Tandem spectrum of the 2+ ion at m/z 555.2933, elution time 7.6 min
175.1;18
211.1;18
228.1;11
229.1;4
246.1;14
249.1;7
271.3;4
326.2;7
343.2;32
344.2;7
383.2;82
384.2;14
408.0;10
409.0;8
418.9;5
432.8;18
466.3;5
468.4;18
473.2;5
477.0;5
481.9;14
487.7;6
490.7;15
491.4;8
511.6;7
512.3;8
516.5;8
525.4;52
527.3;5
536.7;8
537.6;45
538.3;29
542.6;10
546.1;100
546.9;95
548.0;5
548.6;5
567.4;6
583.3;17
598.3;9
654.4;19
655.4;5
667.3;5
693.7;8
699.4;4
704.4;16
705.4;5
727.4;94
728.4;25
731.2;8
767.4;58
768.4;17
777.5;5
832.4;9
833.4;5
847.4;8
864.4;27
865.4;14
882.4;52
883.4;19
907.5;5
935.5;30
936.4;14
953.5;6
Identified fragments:
175.1 y1
246.1 y2
383.2 y3
512.3 y4
583.3 y5
654.4 y6
767.4 y7
882.4 y8
228.1 b2
343.2 b3
527.3 b5
598.3 b6
727.4 b7
864.4 b8
935.5 b9
468.4 b9++
211.1 b2-NH3
326.2 b3-NH3
847.4 b8-NH3
699.4 a7
907.5 a9
432.8 b8++ or y8-H2O++
546.1 p-H2O++
655.4 y6 13C
728.4 b7 13C
768.4 y7 13C
883.4 y8 13C
936.4 b9 13C
Best candidate: ARDLAAEHAR
ID confidence: 99%
Elemental formula: C45H76N18O15
Precursor error: -1.5 ppm
Explained intensity: 61%
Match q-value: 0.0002
Taxon: Rattus norvegicus
Precursor neutral mass: 1108.572 Da

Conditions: The analysed material came from Rattus norvegicus. Enzyme used for proteolysis: trypsin. Acquisition instrument: LTQ Orbitrap Velos. Fragment masses are of low resolution, good to about 0.5 m/z.